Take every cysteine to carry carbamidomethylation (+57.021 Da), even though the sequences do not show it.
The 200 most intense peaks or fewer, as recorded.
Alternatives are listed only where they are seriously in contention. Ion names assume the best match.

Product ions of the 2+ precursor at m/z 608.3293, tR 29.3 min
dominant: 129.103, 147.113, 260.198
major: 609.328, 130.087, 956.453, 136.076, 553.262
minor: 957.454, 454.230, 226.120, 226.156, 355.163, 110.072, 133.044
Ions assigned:
y1	147.113
y2	260.198
b2	226.156
b8	956.453
y1-H2O	129.103
y1-NH3	130.087
internal PQ	226.120
internal PQE	355.163
internal PQEV	454.230
Imm-C(cam)	133.044
b8+i	957.454
Candidate: KPQEVCVDIK [90%]
Precursor error: +9.2 ppm; Explained intensity: 78%; Cleavages seen: 3 of 9; Precursor neutral mass: 1214.644 Da

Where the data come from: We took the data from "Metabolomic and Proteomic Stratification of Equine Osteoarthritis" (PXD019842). This one is from Equus caballus. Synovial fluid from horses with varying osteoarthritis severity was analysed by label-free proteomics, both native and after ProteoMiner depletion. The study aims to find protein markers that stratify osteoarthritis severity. Proteins were digested with trypsin. For these measurements the instrument was Q Exactive.